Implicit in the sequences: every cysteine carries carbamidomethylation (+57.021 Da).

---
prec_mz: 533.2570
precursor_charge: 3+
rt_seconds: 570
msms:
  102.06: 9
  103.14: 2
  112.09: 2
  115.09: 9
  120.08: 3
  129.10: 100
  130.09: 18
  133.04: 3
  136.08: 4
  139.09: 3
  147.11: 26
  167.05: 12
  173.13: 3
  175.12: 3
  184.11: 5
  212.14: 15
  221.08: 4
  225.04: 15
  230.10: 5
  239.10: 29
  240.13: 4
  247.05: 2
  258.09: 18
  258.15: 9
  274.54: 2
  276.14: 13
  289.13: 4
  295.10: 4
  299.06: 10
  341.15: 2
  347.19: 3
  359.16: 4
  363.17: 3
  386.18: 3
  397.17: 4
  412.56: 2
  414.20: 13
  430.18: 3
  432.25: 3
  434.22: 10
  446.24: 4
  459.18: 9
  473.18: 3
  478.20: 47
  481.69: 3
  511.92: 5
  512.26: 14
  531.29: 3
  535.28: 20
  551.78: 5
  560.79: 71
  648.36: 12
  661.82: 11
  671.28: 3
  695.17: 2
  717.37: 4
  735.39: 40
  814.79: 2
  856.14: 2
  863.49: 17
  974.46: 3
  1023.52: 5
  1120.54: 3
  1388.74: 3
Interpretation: M[Oxidation]KSDPCKSLTSAEK
How sure: 99%
Competing matches: none
PTMs: oxidation on M1 | Error: +0.3 ppm | Explained intensity: 73% | Source protein: A-kinase anchor protein 4 (AKAP4, Q5JQC9) | Protein positions: 482-495 | Measured neutral mass: 1596.749 Da | Stretches of unproven order: M1-K2, A12-E13
Ion assignments: imm. E = 102.06 | y1-18 = 129.10 | y1-17 = 130.09 | imm. C(cam) = 133.04 | y1 = 147.11 | b2-64 = 212.14 | internal PC-28 = 230.10 | internal PC = 258.09 | y2-18 = 258.15 | b2 = 276.14 | internal CK = 289.13 | y3 = 347.19 | b3 = 363.17 | b4-64 = 414.20 | y8^2 = 432.25 | y4 = 434.22 | b4 = 478.20 | precursor-64^3 = 511.92 | y9^2 = 512.26 | y5 = 535.28 | y10-18^2 = 551.78 | y10^2 = 560.79 | y6 = 648.36 | b6-64 = 671.28 | y7-18 = 717.37 | y7 = 735.39 | y8 = 863.49 | y9 = 1023.52

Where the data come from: Taxon: Homo sapiens. Digested with trypsin. Fragmented by HCD.